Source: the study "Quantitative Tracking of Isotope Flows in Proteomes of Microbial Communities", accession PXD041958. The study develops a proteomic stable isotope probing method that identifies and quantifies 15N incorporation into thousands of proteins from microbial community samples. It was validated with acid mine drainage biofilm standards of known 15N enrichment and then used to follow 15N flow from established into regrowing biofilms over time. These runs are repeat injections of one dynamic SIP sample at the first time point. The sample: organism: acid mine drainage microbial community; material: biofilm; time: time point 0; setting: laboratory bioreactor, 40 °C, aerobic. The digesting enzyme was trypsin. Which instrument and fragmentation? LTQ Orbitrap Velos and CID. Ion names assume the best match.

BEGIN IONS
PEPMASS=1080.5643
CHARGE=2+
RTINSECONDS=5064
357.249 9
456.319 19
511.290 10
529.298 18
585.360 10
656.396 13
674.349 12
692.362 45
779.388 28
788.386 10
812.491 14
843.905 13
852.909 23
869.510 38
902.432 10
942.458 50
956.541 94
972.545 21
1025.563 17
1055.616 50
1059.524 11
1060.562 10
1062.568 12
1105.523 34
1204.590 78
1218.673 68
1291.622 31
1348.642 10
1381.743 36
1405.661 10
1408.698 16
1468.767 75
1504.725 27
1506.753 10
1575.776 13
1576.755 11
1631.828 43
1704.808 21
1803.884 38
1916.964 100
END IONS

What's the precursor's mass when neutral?
M = (m/z − 1.00728) × 2 = 2159.114 Da.

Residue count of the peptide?
Peptide length = 20 residues.

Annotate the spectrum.
  357.249 y3
  456.319 y4
  585.360 y5
  656.396 y6
  812.491 y8
  869.510 y9
  956.541 y10
  1055.616 y11
  1218.673 y12
  1381.743 y13
  1468.767 y14
  1631.828 y15
  529.298 b5
  692.362 b6
  779.388 b7
  942.458 b8
  1105.523 b9
  1204.590 b10
  1291.622 b11
  1348.642 b12
  1405.661 b13
  1504.725 b14
  1575.776 b15
  788.386 b15^2+
  1704.808 b16
  852.909 b16^2+
  1803.884 b17
  1916.964 b18
  511.290 b5-H2O
  674.349 b6-H2O
  843.905 b16-H2O^2+

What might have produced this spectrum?
KGETLYSYYVSGGVAEVLPK
P(correct): 99%
Alternative assignments: none

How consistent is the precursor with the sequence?
m/z calculated: 1080.5648. Resulting error: -0.5 ppm.